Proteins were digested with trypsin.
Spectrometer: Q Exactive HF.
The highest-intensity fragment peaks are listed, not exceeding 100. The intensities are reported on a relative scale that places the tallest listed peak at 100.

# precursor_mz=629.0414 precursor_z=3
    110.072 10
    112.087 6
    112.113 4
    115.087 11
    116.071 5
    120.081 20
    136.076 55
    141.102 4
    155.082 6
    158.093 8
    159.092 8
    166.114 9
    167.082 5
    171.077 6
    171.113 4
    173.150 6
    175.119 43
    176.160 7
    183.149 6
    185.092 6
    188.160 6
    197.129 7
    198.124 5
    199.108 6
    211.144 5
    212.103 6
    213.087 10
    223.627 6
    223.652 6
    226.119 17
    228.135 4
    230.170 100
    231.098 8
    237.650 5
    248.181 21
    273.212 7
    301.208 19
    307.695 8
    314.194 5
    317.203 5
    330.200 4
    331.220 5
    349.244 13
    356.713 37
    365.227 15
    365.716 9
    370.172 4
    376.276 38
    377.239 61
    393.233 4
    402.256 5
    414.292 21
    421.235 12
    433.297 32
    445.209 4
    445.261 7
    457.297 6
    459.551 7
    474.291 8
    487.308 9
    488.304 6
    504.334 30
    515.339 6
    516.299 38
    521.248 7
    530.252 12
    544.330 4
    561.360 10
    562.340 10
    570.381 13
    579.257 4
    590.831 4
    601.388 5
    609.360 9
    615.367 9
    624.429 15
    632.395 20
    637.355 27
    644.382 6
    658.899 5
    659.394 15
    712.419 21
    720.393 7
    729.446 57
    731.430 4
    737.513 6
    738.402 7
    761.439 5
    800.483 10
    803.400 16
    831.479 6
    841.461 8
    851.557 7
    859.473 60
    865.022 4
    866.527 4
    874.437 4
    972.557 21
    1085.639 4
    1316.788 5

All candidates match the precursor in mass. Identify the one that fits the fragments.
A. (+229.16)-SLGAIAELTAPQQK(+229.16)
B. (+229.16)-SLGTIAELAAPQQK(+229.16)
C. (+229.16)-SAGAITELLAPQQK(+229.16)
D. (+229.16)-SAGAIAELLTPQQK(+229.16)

C, which is (+229.16)-SAGAITELLAPQQK(+229.16). The b and y ions that match come to 9 for A, 9 for B, 12 for C and 8 for D.

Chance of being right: 0.99
Assignments:
* 230.170 = intact tag
* 317.203 = b1
* 356.713 = y4-17^2
* 365.227 = y4^2
* 376.276 = y1
* 445.261 = b3
* 487.308 = y2-17
* 488.304 = a4
* 504.334 = y2
* 516.299 = b4
* 615.367 = y3-17
* 632.395 = y3
* 712.419 = b6-18
* 729.446 = y4
* 800.483 = y5
* 831.479 = a7
* 841.461 = b7-18
* 859.473 = b7
* 972.557 = b8
* 1085.639 = b9
Probable co-eluting peptide: (+229.16)-ALPLLNYAPTTQNSR [z=3] - y1 175.119, b2 414.292, b4 624.429, b5 737.513, y7 803.400, b6 851.557, y8 874.437